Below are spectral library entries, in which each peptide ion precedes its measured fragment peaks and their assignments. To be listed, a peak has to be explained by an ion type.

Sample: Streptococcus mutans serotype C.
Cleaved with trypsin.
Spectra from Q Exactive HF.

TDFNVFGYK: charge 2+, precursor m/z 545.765
84.081 572 immonium K-17
87.056 64 immonium N
88.040 55 immonium D
120.081 999 immonium F
129.102 706 y1-18
130.086 272 y1-17
136.076 668 immonium Y
147.113 393 y1
189.087 307 a2
217.081 339 b2
310.176 80 y2
367.197 297 y3
514.268 367 y4
613.335 229 y5
727.378 279 y6
874.445 344 y7
Conf.: 99%

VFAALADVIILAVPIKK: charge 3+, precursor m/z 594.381
129.103 434 y1-18
147.113 108 y1
157.134 88 int AL-28
183.149 80 int PI-28
185.129 82 int AL
199.181 71 int II-28
211.144 224 int PI
219.113 94 int FA
219.149 877 a2
227.175 83 int II
247.144 404 b2
256.165 124 int AAL
275.209 208 y2
290.149 66 int FAA
300.155 79 int LAD
318.181 69 b3
339.239 217 int PIK
399.223 126 int LADV
485.342 999 y4
584.418 99 y5
655.450 316 y6
768.532 529 y7
881.613 460 y8
994.701 361 y9
1208.787 117 y11
1279.831 70 y12
1280.834 102 y12 13C
Conf.: 99%

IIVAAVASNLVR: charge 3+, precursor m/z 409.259
86.097 999 immonium L/I
87.055 99 immonium N
143.082 33 int AA
143.118 144 int VA-28
158.092 33 y1-17
171.113 172 int VA
175.118 318 y1
185.165 53 int IV-28
199.180 195 a2
202.083 40 int SN
213.160 43 int IV
227.175 106 b2
242.149 185 int VAA
274.187 124 y2
284.195 46 int IVA
326.241 38 b3
355.234 206 int IVAA
387.272 120 y3
397.278 42 b4
468.319 127 b5
484.288 34 y4-17
501.312 285 y4
571.317 38 y5-17
588.344 342 y5
641.373 107 y6-18
642.353 62 y6-17
659.386 207 y6
829.492 33 y8
Conf.: 99%